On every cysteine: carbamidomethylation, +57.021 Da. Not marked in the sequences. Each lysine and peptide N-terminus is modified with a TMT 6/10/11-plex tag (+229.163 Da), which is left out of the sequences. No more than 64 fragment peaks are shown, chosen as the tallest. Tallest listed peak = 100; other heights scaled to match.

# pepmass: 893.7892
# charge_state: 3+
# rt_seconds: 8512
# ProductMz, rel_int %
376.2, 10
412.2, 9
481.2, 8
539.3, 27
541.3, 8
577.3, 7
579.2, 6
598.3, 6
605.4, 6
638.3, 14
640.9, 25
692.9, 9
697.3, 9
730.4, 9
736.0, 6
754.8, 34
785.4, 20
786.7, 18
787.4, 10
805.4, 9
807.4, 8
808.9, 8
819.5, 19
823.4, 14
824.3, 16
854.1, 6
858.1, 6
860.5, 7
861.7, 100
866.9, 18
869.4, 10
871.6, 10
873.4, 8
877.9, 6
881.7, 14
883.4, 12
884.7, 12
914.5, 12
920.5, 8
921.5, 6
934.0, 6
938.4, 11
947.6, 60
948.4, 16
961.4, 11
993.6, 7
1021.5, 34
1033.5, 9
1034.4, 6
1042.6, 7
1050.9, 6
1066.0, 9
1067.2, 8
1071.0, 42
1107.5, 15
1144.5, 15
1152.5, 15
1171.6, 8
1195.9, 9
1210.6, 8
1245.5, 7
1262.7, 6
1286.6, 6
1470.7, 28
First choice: VGFYGAHFGDLDEQEFVYK (prob. 99%)
Modifications: only the fixed ones
Elemental formula: C121[13C]8H181N25[15N]2O35
Error: +1.3 ppm
Matched intensity: 45%
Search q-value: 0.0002
Species: Homo sapiens
Observed mass: 2678.346 Da
Order not fixed by the main ion series: V1-A6, G9-D10
Ions assigned:
| m/z | ion |
|---|---|
| 947.6 | b15 2+ |
| 1071.0 | b17 2+ |
| 754.8 | b12 2+ |
| 1021.5 | b16 2+ |
| 539.3 | y2 |
| 640.9 | b10 2+ |
| 785.4 | y4 |
| 819.5 | b13 2+ |
| 786.7 | y11 2+ |
| 824.3 | b6 |
| 1152.5 | b18 2+ |
| 638.3 | y3 |
| 883.4 | b14 2+ |
| 914.5 | y5 |
| 961.4 | b7 |
| 376.2 | y1 |
| 697.3 | b11 2+ |
| 481.2 | b7 2+ |
| 1171.6 | y7 |
| 1042.6 | y6 |
| 1286.6 | y8 |

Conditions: Sampled organism(s): Homo sapiens. The proteins had been digested by trypsin. The instrument in this experiment was Orbitrap Fusion; ions were fragmented by CID. MS2 resolution: low (0.5 m/z tolerance).